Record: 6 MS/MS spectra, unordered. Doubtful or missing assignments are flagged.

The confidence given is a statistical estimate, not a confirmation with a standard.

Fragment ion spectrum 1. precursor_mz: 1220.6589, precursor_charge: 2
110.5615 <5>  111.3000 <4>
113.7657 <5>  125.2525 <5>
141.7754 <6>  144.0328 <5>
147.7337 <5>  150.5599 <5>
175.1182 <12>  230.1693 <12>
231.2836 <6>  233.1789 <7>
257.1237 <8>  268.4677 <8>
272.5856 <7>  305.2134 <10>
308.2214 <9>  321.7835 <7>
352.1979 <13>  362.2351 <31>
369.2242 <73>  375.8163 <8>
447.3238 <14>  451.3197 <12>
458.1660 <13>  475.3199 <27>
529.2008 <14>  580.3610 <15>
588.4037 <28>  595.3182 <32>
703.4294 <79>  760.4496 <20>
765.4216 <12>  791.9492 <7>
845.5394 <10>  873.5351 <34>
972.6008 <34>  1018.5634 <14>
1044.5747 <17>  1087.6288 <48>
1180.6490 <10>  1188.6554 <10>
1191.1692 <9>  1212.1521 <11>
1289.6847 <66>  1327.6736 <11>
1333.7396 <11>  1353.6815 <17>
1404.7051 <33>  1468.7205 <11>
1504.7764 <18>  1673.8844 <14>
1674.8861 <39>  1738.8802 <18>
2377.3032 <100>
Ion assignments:
m/z 175.1182: y1+
m/z 369.2242: y3+
m/z 595.3182: y5+
m/z 765.4216: y7+
m/z 1353.6815: y13+
m/z 1468.7205: y14+
m/z 362.2351: b1+
m/z 475.3199: b2+
m/z 588.4037: b3+
m/z 703.4294: b4+
m/z 760.4496: b5+
m/z 873.5351: b6+
m/z 972.6008: b7+
m/z 1087.6288: b8+
m/z 352.1979: y3-NH3+
m/z 1044.5747: y10-CH4SO+
m/z 1289.6847: y13-CH4SO+
m/z 1404.7051: y14-CH4SO+
m/z 1673.8844: y17-CH4SO+
m/z 447.3238: a2+
m/z 845.5394: a6+
m/z 1188.6554: prec-CH4SO++
m/z 1212.1521: prec-NH3++
m/z 305.2134: tag ion
Candidates:
1. (tmtpro)-GLLDGLVN(deam)GSTPM(ox)VGIPEPPR - 90%
Precursor mass error: +1.2 ppm; Share of listed intensity explained: 62%

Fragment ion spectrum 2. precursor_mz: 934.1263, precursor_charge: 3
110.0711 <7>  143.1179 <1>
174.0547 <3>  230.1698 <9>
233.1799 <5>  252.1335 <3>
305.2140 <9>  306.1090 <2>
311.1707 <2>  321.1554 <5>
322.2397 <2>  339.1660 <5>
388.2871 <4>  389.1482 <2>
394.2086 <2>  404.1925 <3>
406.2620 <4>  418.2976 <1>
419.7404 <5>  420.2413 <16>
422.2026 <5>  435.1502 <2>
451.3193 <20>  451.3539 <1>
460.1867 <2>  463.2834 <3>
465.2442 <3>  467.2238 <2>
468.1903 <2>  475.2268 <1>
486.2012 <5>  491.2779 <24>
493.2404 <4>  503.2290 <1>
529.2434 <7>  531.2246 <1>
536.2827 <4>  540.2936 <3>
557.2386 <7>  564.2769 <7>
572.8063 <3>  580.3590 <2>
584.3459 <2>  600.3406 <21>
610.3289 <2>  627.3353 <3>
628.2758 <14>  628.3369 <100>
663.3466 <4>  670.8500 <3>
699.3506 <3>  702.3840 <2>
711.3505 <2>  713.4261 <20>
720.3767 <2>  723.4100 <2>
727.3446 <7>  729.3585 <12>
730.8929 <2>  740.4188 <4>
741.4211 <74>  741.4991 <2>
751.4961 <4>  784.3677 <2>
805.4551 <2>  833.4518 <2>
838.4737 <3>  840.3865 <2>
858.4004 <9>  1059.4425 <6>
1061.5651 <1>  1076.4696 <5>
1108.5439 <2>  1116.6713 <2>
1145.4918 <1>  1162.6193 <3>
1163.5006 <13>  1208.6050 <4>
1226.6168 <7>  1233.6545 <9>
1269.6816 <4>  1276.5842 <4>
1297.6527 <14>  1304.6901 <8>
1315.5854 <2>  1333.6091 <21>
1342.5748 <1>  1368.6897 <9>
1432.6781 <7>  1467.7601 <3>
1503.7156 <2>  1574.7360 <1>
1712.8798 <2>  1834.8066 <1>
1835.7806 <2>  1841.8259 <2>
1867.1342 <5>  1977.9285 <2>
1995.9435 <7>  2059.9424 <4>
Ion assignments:
m/z 451.3193: y1+
m/z 729.3585: y3+
m/z 858.4004: y4+
m/z 1076.4696: y5+
m/z 1163.5006: y6+
m/z 1276.5842: y7+
m/z 1333.6091: y8+
m/z 1432.6781: y9+
m/z 1503.7156: y10+
m/z 2059.9424: y16+
m/z 420.2413: b1+
m/z 491.2779: b2+
m/z 628.3369: b3+
m/z 741.4211: b4+
m/z 838.4737: b5+
m/z 419.7404: b5++
m/z 540.2936: b8++
m/z 1226.6168: b9+
m/z 1297.6527: b10+
m/z 1368.6897: b11+
m/z 1467.7601: b12+
m/z 711.3505: y3-H2O+
m/z 840.3865: y4-H2O+
m/z 1059.4425: y5-NH3+
m/z 1145.4918: y6-H2O+
m/z 1315.5854: y8-H2O+
m/z 1995.9435: y16-CH4SO+
m/z 610.3289: b3-H2O+
m/z 723.4100: b4-H2O+
m/z 1061.5651: b8-H2O+
m/z 1162.6193: b9-CH4SO+
m/z 1208.6050: b9-H2O+
m/z 1233.6545: b10-CH4SO+
m/z 1304.6901: b11-CH4SO+
m/z 463.2834: a2+
m/z 600.3406: a3+
m/z 713.4261: a4+
m/z 252.1335: int. PPG
m/z 306.1090: int. SW[+31.9898]
m/z 339.1660: int. PPGS
m/z 389.1482: int. PGSM[+15.9949]
m/z 435.1502: int. SW[+31.9898]E
m/z 460.1867: int. PGSM[+15.9949]A
m/z 486.2012: int. PPGSM[+15.9949]
m/z 531.2246: int. PGSM[+15.9949]AA
m/z 557.2386: int. PPGSM[+15.9949]A
m/z 110.0711: imm(H)
m/z 305.2140: tag ion
Candidates:
1. [+304.2071]-DAHLPPGSM[+15.9949]AAVGLSW[+31.9898]EEC[+45.9877]K[+304.2071] - 35%
2. [+304.2071]-DAHLPP[+15.9949]GSMAAVGLSW[+31.9898]EEC[+45.9877]K[+304.2071] - 5%

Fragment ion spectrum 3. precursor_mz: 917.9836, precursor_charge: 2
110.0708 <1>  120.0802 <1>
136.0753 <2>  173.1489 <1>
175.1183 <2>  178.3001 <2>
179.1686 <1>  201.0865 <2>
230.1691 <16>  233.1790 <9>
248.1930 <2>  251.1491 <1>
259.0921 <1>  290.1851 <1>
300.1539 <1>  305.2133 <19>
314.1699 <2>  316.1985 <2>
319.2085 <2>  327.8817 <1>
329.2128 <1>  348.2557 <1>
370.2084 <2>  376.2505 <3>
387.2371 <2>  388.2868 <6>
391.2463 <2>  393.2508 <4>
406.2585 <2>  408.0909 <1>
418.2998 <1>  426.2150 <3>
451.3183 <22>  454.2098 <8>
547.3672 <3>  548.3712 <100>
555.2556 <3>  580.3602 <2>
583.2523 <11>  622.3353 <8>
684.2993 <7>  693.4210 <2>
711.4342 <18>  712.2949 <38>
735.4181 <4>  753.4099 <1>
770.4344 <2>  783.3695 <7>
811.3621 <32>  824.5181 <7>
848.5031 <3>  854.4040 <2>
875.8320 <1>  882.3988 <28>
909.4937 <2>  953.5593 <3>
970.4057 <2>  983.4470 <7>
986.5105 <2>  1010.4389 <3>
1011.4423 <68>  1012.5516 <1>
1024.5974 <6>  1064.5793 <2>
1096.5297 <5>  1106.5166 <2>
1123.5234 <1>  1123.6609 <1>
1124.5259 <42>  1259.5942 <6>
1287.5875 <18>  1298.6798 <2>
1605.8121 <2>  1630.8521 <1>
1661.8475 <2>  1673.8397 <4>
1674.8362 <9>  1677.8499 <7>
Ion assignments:
m/z 451.3183: y1+
m/z 548.3712: y2+
m/z 711.4342: y3+
m/z 824.5181: y4+
m/z 953.5593: y5+
m/z 1024.5974: y6+
m/z 1123.6609: y7+
m/z 454.2098: b1+
m/z 583.2523: b2+
m/z 712.2949: b3+
m/z 811.3621: b4+
m/z 882.3988: b5+
m/z 1011.4423: b6+
m/z 1124.5259: b7+
m/z 1287.5875: b8+
m/z 693.4210: y3-H2O+
m/z 1106.5166: b7-H2O+
m/z 426.2150: a1+
m/z 555.2556: a2+
m/z 684.2993: a3+
m/z 783.3695: a4+
m/z 854.4040: a5+
m/z 983.4470: a6+
m/z 1096.5297: a7+
m/z 1259.5942: a8+
m/z 201.0865: int. AE
m/z 259.0921: int. EE
m/z 300.1539: int. EVA
m/z 314.1699: int. AEL
m/z 136.0753: imm(Y)
m/z 305.2133: tag ion
Candidates:
1. [+304.2071]-C[+45.9877]EEVAELYPK[+304.2071] - 90%

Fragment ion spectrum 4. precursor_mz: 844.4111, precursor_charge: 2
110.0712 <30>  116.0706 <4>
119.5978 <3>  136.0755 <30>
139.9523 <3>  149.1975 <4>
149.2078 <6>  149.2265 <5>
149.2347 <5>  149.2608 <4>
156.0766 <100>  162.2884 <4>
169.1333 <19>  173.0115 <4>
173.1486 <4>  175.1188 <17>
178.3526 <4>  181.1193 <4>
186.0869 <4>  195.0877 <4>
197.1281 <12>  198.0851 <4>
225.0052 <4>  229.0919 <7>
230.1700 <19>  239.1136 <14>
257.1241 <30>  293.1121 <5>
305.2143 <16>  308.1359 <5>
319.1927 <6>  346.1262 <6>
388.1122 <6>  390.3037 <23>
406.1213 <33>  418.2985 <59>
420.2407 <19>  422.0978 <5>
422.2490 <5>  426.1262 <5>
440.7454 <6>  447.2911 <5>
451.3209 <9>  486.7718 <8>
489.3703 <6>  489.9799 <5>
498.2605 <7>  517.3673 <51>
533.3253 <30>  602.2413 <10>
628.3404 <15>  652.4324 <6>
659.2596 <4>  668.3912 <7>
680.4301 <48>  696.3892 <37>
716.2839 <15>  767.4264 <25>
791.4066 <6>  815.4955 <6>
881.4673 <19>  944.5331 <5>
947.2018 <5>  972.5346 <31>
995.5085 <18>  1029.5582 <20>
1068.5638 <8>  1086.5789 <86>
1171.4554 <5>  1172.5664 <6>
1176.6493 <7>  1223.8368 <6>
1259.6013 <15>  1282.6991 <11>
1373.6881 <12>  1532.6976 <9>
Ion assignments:
m/z 156.0766: y1+
m/z 257.1241: y2+
m/z 406.1213: y3+
m/z 602.2413: y5+
m/z 659.2596: y6+
m/z 716.2839: y7+
m/z 1171.4554: y10+
m/z 418.2985: b1+
m/z 517.3673: b2+
m/z 680.4301: b3+
m/z 972.5346: b5+
m/z 1029.5582: b6+
m/z 1086.5789: b7+
m/z 1282.6991: b9+
m/z 239.1136: y2-H2O+
m/z 388.1122: y3-H2O+
m/z 1068.5638: b7-H2O+
m/z 390.3037: a1+
m/z 489.3703: a2+
m/z 652.4324: a3+
m/z 169.1333: int. PV-CO
m/z 197.1281: int. PV
m/z 293.1121: int. YE
m/z 346.1262: int. PVC[+45.9877]
m/z 110.0712: imm(H)
m/z 136.0755: imm(Y)
m/z 305.2143: tag ion
Candidates:
1. [+304.2071]-LVYYEGGPVC[+45.9877]TH - 90%

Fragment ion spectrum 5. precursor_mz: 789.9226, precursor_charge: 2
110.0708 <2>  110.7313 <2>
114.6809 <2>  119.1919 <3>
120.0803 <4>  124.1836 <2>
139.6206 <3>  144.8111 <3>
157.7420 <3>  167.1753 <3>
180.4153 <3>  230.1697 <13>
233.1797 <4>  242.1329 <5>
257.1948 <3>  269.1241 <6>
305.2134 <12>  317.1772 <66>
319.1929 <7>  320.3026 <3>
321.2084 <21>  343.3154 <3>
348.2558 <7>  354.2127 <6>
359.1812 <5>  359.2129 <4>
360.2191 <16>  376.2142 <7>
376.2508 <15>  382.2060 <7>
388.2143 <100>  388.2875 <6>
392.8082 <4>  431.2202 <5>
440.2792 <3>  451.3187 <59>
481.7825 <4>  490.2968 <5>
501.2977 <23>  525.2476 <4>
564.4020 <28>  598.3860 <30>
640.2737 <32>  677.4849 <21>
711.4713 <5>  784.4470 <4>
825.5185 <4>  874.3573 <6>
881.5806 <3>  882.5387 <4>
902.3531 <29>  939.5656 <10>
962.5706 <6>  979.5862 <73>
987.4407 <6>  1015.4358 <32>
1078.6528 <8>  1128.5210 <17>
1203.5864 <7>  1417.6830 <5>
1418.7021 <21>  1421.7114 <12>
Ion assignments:
m/z 451.3187: y1+
m/z 564.4020: y2+
m/z 677.4849: y3+
m/z 939.5656: y5+
m/z 1203.5864: y7+
m/z 376.2508: b1+
m/z 525.2476: b2+
m/z 640.2737: b3+
m/z 902.3531: b5+
m/z 1015.4358: b6+
m/z 1128.5210: b7+
m/z 348.2558: a1+
m/z 874.3573: a5+
m/z 987.4407: a6+
m/z 305.2134: tag ion
Candidates:
1. [+304.2071]-AC[+45.9877]N[+0.9840]C[+45.9877]LLLK[+304.2071] - 80%

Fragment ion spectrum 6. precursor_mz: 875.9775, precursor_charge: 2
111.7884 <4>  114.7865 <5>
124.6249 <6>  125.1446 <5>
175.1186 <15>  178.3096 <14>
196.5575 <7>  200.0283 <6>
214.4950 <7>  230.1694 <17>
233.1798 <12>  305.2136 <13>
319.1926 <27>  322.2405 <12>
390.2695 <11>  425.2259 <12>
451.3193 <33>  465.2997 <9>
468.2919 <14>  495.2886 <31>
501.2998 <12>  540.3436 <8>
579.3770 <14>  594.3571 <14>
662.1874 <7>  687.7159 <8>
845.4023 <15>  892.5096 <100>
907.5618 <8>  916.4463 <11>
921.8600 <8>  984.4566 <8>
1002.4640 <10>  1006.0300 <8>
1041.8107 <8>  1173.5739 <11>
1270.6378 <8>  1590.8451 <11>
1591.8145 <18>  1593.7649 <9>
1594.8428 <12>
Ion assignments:
m/z 451.3193: y1+
m/z 579.3770: y2+
m/z 495.2886: b1+
m/z 594.3571: b2+
m/z 1002.4640: b6+
m/z 984.4566: b6-H2O+
m/z 305.2136: tag ion
Candidates:
1. [+304.2071]-W[+3.9949]VTC[+45.9877]ASAVQK[+304.2071] - 40%

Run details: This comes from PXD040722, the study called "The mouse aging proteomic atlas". Source species: Mus musculus. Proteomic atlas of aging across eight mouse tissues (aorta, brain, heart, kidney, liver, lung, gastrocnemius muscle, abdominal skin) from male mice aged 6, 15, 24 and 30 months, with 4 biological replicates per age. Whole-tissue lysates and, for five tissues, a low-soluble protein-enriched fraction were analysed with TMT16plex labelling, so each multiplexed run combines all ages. Digestion of the proteins employed trypsin. The peptides were measured on Orbitrap Fusion Lumos.